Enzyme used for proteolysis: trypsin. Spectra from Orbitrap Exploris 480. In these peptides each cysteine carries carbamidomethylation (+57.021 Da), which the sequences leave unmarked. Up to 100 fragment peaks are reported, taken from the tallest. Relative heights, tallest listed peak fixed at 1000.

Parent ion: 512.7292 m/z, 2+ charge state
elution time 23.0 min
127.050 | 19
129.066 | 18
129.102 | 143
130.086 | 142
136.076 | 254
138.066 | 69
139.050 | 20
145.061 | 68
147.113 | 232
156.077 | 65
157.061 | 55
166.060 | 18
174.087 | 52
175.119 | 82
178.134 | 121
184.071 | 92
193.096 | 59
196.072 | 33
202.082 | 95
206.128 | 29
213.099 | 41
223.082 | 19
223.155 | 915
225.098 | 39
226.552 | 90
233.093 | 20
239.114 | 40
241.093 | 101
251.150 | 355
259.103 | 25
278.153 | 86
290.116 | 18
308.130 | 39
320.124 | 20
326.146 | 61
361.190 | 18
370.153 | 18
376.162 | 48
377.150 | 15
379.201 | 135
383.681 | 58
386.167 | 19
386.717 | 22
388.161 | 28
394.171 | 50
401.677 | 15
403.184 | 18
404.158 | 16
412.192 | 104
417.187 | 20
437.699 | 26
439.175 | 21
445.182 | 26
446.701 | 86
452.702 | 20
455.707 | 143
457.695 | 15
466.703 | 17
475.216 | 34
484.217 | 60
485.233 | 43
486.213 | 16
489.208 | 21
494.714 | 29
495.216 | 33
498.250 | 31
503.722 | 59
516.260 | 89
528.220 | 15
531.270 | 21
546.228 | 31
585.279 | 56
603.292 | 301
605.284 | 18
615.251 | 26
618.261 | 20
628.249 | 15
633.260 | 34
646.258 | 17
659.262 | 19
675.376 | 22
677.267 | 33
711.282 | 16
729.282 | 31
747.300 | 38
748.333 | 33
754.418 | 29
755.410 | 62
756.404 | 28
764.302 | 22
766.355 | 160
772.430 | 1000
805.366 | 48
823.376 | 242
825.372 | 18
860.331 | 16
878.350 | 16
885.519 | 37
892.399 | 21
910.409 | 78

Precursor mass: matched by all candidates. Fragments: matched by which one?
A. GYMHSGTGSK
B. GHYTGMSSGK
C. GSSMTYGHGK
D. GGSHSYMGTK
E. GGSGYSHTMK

The answer is GGSGYSHTMK, option E. The counts of b and y ions that match are 3 for A, 3 for B, 4 for C, 8 for D and 17 for E.

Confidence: high
Fragment matches: GS-H2O internal (127.050) | y1-H2O (129.102) | y1-NH3 (130.086) | immonium Y (136.076) | GS internal (145.061) | y1 (147.113) | a3 (174.087) | b3-H2O (184.071) | b3 (202.082) | SH internal (225.098) | HT internal (239.114) | b4-H2O (241.093) | b4 (259.103) | y2 (278.153) | SHT internal (326.146) | y3-H2O (361.190) | HTM internal (370.153) | y3 (379.201) | y6^2+ (383.681) | YSH internal (388.161) | y7-H2O^2+ (403.184) | b5-H2O (404.158) | y7^2+ (412.192) | GYSH internal (445.182) | y8-H2O^2+ (446.701) | y8^2+ (455.707) | y9-H2O^2+ (475.216) | y9^2+ (484.217) | YSHT internal (489.208) | y4-H2O (498.250) | precursor-H2O^2+ (503.722) | y4 (516.260) | y5-H2O (585.279) | y5 (603.292) | a7 (618.261) | b7-H2O (628.249) | b7 (646.258) | b8 (747.300) | y6 (766.355) | y7-H2O (805.366) | y7 (823.376) | b9-H2O (860.331) | b9 (878.350) | y8-H2O (892.399) | y8 (910.409)